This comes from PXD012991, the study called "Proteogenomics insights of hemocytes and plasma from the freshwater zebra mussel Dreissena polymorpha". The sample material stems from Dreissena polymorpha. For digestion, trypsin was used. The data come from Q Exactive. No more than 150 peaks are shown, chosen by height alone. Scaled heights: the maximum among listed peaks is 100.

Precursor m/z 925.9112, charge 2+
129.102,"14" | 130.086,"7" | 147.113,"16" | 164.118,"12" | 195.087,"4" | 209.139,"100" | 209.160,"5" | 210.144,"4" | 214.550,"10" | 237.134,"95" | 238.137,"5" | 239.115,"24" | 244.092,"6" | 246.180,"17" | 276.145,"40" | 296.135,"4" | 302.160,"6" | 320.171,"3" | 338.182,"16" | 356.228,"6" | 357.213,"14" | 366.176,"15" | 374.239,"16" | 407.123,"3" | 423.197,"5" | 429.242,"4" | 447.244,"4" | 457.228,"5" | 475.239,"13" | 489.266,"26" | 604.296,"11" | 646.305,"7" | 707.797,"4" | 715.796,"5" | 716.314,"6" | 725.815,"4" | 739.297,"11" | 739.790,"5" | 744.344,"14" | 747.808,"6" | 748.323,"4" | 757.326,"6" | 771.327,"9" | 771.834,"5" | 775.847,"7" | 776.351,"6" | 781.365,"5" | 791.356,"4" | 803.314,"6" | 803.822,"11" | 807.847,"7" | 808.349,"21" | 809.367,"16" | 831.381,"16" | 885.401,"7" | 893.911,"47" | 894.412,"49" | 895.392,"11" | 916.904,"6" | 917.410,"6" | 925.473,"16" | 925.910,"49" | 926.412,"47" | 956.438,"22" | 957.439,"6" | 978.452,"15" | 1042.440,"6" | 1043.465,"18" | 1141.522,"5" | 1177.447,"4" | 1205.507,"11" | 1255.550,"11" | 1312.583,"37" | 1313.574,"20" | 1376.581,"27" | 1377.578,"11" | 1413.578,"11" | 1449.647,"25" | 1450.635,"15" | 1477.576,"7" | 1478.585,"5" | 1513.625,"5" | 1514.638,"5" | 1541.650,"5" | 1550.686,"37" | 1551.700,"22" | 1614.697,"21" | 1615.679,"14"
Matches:
* HVTHGNYFSGM[+15.9949]DDQVK: very high, 99%
Molecular formula: C79H115N23O27S; Precursor error: +1.4 ppm; Matched intensity: 80%; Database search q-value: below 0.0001; Protein's organism: Dreissena polymorpha; Order taken from the database: H1-V2, G5-N6, G10-M11
Peak identities: y1-H2O = 129.102, y1-NH3 = 130.086, y1 = 147.113, internal-HG = 195.087, a2 = 209.139, a2 13C = 210.144, b2 = 237.134, b2 13C = 238.137, internal-TH = 239.115, internal-DQ = 244.092, y2 = 246.180, internal-THG = 296.135, b3-H2O = 320.171, b3 = 338.182, y3-H2O = 356.228, y3-NH3 = 357.213, y3 = 374.239, internal-SGM[+15.9949]D = 407.123, a4 = 447.244, b4-H2O = 457.228, b4 = 475.239, y4 = 489.266, y5 = 604.296, b6 = 646.305, b13++ = 739.297, y13-H2O++ = 748.323, y13++ = 757.326, y14-CH4SO++ = 775.847, y14-CH4SO++ 13C = 776.351, b7-H2O = 791.356, b14++ = 803.314, b14++ 13C = 803.822, y14++ = 807.847, y7 = 808.349, b7 = 809.367, y8-CH4SO = 831.381, precursor-CH4SO++ = 893.911, precursor-CH4SO++ 13C = 894.412, y8 = 895.392, precursor-H2O++ = 916.904, precursor-H2O++ 13C = 917.410, precursor++ = 925.910, precursor++ 13C = 926.412, b8 = 956.438, b8 13C = 957.439, y9-CH4SO = 978.452, y9 = 1042.440, b9 = 1043.465, y10-CH4SO = 1141.522, y10 = 1205.507, y11-CH4SO = 1255.550, y12-CH4SO = 1312.583, y12 = 1376.581, y12 13C = 1377.578, b13-CH4SO = 1413.578, b13 = 1477.576, b13 13C = 1478.585, y13 = 1513.625, y13 13C = 1514.638, y14-CH4SO = 1550.686, y14-CH4SO 13C = 1551.700, y14 = 1614.697